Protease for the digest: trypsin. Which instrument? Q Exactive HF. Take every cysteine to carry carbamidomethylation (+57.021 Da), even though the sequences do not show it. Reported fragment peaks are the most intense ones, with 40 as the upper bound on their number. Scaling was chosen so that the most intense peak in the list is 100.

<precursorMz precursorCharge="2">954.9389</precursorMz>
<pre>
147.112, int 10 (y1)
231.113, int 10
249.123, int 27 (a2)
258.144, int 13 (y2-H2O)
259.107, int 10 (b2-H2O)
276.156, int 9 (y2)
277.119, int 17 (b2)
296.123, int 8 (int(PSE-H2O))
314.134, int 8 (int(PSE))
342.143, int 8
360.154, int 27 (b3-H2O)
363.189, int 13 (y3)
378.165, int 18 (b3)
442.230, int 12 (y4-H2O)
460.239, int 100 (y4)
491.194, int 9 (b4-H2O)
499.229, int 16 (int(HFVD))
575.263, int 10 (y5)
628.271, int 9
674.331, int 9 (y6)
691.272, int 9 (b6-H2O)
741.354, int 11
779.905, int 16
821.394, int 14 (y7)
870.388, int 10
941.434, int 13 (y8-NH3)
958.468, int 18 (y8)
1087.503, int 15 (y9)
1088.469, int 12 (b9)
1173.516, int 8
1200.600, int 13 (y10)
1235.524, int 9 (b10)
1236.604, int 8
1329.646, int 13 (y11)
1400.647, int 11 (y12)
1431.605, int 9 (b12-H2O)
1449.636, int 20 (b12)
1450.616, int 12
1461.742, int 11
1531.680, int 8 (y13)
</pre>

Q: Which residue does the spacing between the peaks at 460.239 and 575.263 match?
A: A difference of 115.024 is observed; it matches aspartate (D), residue mass 115.027.

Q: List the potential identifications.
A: EFTMAEIEHFVDPSEK 99%

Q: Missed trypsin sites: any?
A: The peptide contains none.

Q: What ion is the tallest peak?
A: m/z 460.239 is y4: the last 4 residues (PSEK), charge 1+.